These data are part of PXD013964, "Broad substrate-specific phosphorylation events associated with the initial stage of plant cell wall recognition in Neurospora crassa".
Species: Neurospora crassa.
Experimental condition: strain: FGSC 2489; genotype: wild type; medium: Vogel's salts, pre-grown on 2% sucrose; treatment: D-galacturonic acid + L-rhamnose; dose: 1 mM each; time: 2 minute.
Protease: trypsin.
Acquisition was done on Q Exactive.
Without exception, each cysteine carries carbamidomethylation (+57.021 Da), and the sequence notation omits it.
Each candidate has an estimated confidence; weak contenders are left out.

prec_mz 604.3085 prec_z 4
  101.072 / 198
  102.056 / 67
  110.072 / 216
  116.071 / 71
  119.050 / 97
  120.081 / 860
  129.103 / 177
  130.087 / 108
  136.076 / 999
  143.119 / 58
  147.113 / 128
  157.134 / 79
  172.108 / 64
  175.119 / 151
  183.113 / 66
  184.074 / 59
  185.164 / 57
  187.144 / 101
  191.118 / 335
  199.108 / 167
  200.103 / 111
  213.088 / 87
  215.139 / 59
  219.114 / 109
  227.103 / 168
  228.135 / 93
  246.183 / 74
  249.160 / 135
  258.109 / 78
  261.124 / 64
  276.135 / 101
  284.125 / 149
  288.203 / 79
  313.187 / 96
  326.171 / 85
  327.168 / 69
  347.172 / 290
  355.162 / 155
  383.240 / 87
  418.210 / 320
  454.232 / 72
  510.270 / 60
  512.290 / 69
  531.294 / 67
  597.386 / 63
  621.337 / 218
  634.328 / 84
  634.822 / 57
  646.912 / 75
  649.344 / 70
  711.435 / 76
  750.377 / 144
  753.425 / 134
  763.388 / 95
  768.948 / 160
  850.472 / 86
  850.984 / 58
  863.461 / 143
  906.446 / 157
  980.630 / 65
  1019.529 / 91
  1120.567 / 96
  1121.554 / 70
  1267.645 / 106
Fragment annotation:
147.113	y1
246.183	y2
383.240	y3
512.290	y4
649.344	y5
763.388	y6
906.446	y7
1019.529	y8
510.270	y8++
1120.567	y9
1267.645	y10
634.328	y10++
219.114	b2
347.172	b3
418.210	b4
531.294	b5
129.103	y1-H2O
130.087	y1-NH3
191.118	a2
172.108	internal QA-CO
187.144	internal TL-CO
199.108	internal PE-CO
200.103	internal QA
215.139	internal TL
227.103	internal PE
228.135	internal GAV
258.109	internal E(+14.02)N
261.124	internal YP
276.135	internal FQ
284.125	internal PEG
313.187	internal QAI
355.162	internal PEGA
454.232	internal PEGAV
101.072	imm Q
102.056	imm E
110.072	imm H
120.081	imm F
136.076	imm Y
Top candidate: AFQAIYPEGAVFTLE(+14.02)NHEHVK
Match probability: 90%
Chemical formula: C112H164N28O32
Precursor mass error: -0.7 ppm
Matched intensity: 72%
Backbone bonds with an ion: 14 of 20
Protein: Inhibitor I9 domain-containing protein (NCU16822, V5INN0)